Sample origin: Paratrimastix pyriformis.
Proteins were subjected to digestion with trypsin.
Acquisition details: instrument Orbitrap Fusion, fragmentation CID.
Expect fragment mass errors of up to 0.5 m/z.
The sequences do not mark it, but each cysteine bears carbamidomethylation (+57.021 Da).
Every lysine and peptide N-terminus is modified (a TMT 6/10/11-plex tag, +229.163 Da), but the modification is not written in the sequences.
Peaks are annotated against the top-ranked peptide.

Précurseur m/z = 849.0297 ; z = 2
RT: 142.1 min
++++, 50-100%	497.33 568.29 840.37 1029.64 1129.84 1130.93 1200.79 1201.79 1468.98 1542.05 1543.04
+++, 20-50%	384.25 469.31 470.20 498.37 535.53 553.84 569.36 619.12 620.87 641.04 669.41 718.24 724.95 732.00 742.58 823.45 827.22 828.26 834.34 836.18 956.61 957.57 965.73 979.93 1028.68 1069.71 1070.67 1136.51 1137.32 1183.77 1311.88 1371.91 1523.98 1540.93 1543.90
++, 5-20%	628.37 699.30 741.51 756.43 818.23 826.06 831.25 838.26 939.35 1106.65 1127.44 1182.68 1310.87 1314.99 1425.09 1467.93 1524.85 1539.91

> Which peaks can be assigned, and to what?
628.37 y6
741.51 y7 +L
1028.68 y10 +SSL
1129.84 y11 +T
1200.79 y12 +A
384.25 b2 +PG
497.33 b3 +L
568.29 b4 +A
669.41 b5 +T
756.43 b6 +S
956.61 b8 +SL
1069.71 b9 +L
1182.68 b10 +L
1310.87 b12 +GA
469.31 a3
840.37 p-H2O++
569.36 b4 isotope
957.57 b8 isotope

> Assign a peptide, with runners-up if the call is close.
PGLATSSLLLGAIVR
Match confidence: 0.99
Also possible: n/a

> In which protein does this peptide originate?
Uncharacterized protein (PAPYR_10154, A0ABQ8U6N1), residues 313 to 327.